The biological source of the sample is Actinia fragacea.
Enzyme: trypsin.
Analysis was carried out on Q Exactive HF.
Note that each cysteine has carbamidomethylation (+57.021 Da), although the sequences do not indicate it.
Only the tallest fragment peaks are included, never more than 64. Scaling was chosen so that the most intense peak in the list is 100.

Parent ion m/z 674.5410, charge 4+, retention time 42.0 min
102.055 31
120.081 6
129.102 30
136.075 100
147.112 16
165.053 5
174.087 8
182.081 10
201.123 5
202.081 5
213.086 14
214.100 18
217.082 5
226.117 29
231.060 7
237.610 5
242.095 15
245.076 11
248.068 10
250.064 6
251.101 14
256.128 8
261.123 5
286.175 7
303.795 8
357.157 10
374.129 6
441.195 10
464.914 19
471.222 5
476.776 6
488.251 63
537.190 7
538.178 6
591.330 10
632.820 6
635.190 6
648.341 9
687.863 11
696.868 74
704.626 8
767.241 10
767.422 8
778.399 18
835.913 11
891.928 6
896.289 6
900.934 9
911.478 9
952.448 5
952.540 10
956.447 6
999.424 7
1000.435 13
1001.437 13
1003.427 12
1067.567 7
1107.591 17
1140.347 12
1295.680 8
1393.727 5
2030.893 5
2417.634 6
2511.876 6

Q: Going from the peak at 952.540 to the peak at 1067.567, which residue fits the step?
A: The step is 115.027; aspartate (D) has residue mass 115.027 and matches it.

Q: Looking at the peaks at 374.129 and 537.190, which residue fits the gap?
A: The difference is 163.061, which corresponds to tyrosine (Y), residue mass 163.063.

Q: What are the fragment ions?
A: E immonium (102.06) | y1-H2O+ (129.10) | Y immonium (136.08) | y1+ (147.11) | a2+ (174.09) | b2+ (202.08) | internal PD (213.09) | internal ES (217.08) | internal DD (231.06) | internal DE (245.08) | internal SY (251.10) | internal YP (261.12) | b4+ (374.13) | internal PDLD (441.20) | y12+++ (464.91) | y8++ (476.78) | b5+ (537.19) | b6-NH3+ (635.19) | y11++ (648.34) | y12-H2O++ (687.86) | y12++ (696.87) | b7+ (767.24) | y6+ (767.42) | y13++ (778.40) | y14++ (835.91) | y15-NH3++ (891.93) | b8+ (896.29) | y8+ (952.54) | y16-NH3++ (956.45) | y9+ (1067.57) | b10+ (1140.35) | y11+ (1295.68)

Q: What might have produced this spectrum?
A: NSGDYDDEEDYPDLDGKLESYKK 99%

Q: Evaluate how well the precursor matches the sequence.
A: -4.0 ppm, based on a calculated m/z of 674.5437.

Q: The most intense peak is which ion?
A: The ion Y immonium gives the peak at m/z 136.075; it corresponds to the immonium ion of tyrosine.

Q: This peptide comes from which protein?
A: Allograft inflammatory factor 1-like isoform X1 (LOC116296482, A0A6P8I5U8, Actinia tenebrosa), residues 32 to 54.

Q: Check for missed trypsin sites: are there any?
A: Total missed: 2 (after K17 and K22).